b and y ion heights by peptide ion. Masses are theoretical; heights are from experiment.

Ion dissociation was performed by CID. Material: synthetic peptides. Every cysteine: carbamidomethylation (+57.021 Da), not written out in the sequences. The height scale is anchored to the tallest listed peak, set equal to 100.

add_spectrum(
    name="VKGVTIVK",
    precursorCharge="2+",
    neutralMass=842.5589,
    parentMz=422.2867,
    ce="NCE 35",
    masses=[147.113,228.171,246.181,372.753,460.313,559.381,598.392,616.403,697.461,744.498],
    heights=[2,13,2,31,4,2,3,100,6,3],
    ion=["y1","b2","y2","y7^2","y4","y5","b6","y6","b7","y7"]
)

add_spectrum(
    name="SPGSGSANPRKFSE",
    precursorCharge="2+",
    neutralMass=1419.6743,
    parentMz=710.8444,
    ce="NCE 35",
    masses=[235.092,242.114,382.161,386.167,439.230,456.220,473.199,510.256,518.265,520.268,544.236,546.775,590.291,593.802,618.802,637.318,658.279,666.357,667.328,763.410,877.453,911.433,1039.528,1092.543,1179.575,1186.596],
    heights=[7,23,15,1,5,1,10,16,2,3,7,28,71,66,6,60,23,18,10,100,37,16,23,4,25,3],
    ion=["y2","b3","y3","b5","y7^2","b10^2","b6","y4","y9^2","b11^2","b7","y10^2","y11^2","b12^2","y12^2","b13^2","b8","y5","y13^2","y6","y7","b10","b11","y10","y11","b12"]
)

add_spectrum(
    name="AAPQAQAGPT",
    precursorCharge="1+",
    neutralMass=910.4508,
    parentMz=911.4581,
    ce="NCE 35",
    masses=[368.193,439.230,473.235,544.273,567.289,638.326,695.347,769.384,792.400],
    heights=[1,2,5,5,21,38,38,100,5],
    ion=["b4","b5","y5","y6","b6","b7","b8","y8","b9"]
)

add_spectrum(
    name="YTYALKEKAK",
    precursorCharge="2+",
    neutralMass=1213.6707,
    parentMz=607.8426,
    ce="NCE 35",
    masses=[218.150,265.118,346.245,394.255,428.182,435.224,475.287,499.219,526.311,534.790,603.382,612.303,716.466,740.398,787.504,869.440,950.567,997.535,1051.615,1068.572],
    heights=[11,16,16,5,11,3,100,21,43,20,1,7,51,7,59,31,61,23,13,45],
    ion=["y2","b2","y3","y7^2","b3","b7^2","y4","b4","y9^2","b9^2","y5","b5","y6","b6","y7","b7","y8","b8","y9","b9"]
)

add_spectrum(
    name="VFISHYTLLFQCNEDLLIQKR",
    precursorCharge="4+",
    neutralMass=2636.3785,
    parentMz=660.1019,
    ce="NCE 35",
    masses=[247.144,385.766,424.719,430.227,472.914,481.261,521.936,537.803,559.631,564.822,584.319,597.326,611.337,631.008,644.838,675.366,685.363,708.867,731.049,755.382,760.060,770.525,782.401,797.755,812.403,838.943,846.777,848.430,895.485,946.009,961.514,1074.598,1221.667],
    heights=[5,2,2,1,8,5,36,14,17,8,2,9,8,2,36,2,1,46,4,3,14,2,86,100,2,24,20,5,7,2,17,14,2],
    ion=["b2","y6^2","b7^2","y10^3","y11^3","b8^2","y12^3","b9^2","y13^3","y9^2","b5","y14^3","b10^2","y15^3","y10^2","b11^2","y16^3","y11^2","y17^3","b12^2","y18^3","y6","y12^2","y19^3","b13^2","y13^2","y20^3","b7","y14^2","y15^2","b8","b9","b10"]
)

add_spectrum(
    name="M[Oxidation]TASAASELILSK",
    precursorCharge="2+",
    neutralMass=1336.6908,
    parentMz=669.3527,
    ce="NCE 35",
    masses=[234.145,249.090,320.127,347.229,407.159,460.313,478.197,549.234,573.397,702.440,765.308,789.472,860.509,878.392,931.546,991.477,1018.578,1089.615,1104.561,1190.663,1191.593],
    heights=[11,36,18,32,11,43,7,7,11,11,4,46,71,11,43,21,100,50,11,7,11],
    ion=["y2","b2","b3","y3","b4","y4","b5","b6","y5","y6","b8","y7","y8","b9","y9","b10","y10","y11","b11","y12","b12"]
)

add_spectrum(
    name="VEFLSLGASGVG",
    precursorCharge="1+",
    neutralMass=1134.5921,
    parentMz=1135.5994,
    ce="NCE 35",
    masses=[560.304,647.336,689.387,746.408,760.420,817.445,904.477,907.488,961.499,1060.567],
    heights=[4,5,6,3,1,15,9,4,16,100],
    ion=["y7","y8","b6","b7","y9","b8","b9","y10","b10","b11"]
)

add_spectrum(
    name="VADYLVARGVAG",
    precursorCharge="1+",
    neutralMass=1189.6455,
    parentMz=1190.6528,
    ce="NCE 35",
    masses=[530.305,562.287,661.356,742.457,888.494,905.520,945.515,1020.547,1044.584,1115.621],
    heights=[1,3,2,3,11,100,1,4,2,5],
    ion=["y6","b5","b6","y8","b8","y9","b9","y10","b10","b11"]
)